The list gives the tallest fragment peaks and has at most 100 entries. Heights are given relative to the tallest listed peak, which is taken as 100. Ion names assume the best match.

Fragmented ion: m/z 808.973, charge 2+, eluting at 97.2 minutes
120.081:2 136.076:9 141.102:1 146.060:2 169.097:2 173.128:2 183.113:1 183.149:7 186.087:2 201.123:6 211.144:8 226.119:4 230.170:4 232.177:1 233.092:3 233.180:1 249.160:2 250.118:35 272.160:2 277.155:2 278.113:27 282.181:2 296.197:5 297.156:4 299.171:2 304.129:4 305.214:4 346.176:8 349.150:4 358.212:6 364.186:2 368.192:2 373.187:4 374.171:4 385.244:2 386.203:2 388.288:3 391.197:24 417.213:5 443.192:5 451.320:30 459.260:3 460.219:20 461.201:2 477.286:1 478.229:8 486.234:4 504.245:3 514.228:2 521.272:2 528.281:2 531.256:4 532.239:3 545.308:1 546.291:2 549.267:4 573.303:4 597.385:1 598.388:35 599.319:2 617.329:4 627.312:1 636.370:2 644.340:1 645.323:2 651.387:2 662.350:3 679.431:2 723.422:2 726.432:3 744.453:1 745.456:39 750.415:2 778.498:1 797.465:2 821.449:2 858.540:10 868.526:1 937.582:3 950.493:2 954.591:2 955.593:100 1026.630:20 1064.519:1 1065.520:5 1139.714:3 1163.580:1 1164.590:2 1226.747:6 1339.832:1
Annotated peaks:
y1 +K[+304.2071]: 451.320
y2 +F: 598.388
y3 +F: 745.456
y4 +L: 858.540
y5 +P: 955.593
y6 +A: 1026.630
y7 +L: 1139.714
y8 +S: 1226.747
y9 +L: 1339.832
b2 +NY: 278.113
b3 +L: 391.197
b4 +S: 478.229
b6 +LA: 662.350
b3-H2O: 373.187
b3-NH3: 374.171
b4-H2O: 460.219
b4-NH3: 461.201
b5-H2O: 573.303
b6-H2O: 644.340
b6-NH3: 645.323
a2: 250.118
AP-CO internal: 141.102
AP internal: 169.097
LS-CO internal: 173.128
LS-H2O internal: 183.113
PL-CO internal: 183.149
LS internal: 201.123
PL internal: 211.144
YL-CO internal: 249.160
SLA internal: 272.160
YL internal: 277.155
LAP internal: 282.181
YLS-H2O internal: 346.176
PLF internal: 358.212
YLS internal: 364.186
LSLA internal: 385.244
immonium F: 120.081
immonium Y: 136.076
tag ion: 305.214
Peptide: NYLSLAPLFFK[+304.2071] - very high
PTMs: a TMTpro tag on K11; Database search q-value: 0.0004; From protein: AP-3 complex subunit delta-1 (Ap3d1, F7F0K5); Position in protein: 217-227; Taxon: Rattus norvegicus; Precursor neutral mass: 1615.931 Da; Residues whose order the peaks leave open: N1-Y2

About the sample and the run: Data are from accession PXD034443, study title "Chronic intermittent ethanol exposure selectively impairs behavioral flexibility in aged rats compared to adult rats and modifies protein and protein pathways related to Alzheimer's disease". The sample under study is from Rattus norvegicus. The sample: material: hippocampus; time: young adult (8 weeks old at start); tmt mix: ethanol gavage and water gavage rats; fraction: 22. Cleaved with trypsin. Instrument for these spectra: Q Exactive HF.